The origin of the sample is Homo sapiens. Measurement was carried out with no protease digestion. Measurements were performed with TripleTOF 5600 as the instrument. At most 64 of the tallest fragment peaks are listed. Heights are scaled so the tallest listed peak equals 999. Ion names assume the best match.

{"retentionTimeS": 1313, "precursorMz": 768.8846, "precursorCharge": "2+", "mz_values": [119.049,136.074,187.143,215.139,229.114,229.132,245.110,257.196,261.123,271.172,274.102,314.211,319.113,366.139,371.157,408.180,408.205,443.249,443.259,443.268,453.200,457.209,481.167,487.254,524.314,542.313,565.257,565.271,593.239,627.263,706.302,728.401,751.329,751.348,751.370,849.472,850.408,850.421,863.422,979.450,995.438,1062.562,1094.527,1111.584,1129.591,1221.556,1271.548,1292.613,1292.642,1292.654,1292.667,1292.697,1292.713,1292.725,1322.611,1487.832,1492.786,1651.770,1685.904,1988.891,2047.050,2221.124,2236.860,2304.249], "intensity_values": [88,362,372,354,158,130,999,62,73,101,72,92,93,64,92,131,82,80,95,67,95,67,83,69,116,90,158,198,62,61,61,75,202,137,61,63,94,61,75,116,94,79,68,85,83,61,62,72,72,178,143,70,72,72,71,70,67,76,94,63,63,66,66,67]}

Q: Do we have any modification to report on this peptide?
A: No modification to report.

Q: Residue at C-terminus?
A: Glutamate, i.e. E.

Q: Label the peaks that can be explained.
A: 136.07 -> imm Y, 187.14 -> a2, 215.14 -> b2, 245.11 -> y2, 261.12 -> int. YP, 274.10 -> int. DSA, 314.21 -> b3, 408.18 -> y3, 443.25 -> b4, 524.31 -> b5-H2O, 542.31 -> b5, 728.40 -> b6, 995.44 -> y8, 1094.53 -> y9, 1111.58 -> b10-H2O, 1129.59 -> b10, 1292.65 -> b11, 1322.61 -> y11

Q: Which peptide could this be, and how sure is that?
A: TIVEVWKDSAYPE (0.99)

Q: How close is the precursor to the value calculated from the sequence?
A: The computed m/z is 768.8827; the error is therefore +2.5 ppm.

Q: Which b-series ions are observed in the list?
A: b2, b3, b4, b5, b6, b10 and b11.

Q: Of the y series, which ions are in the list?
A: y2, y3, y8, y9 and y11.

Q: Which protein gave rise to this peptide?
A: Beta-hexosaminidase subunit beta (HEXB, P07686), residues 419 to 431.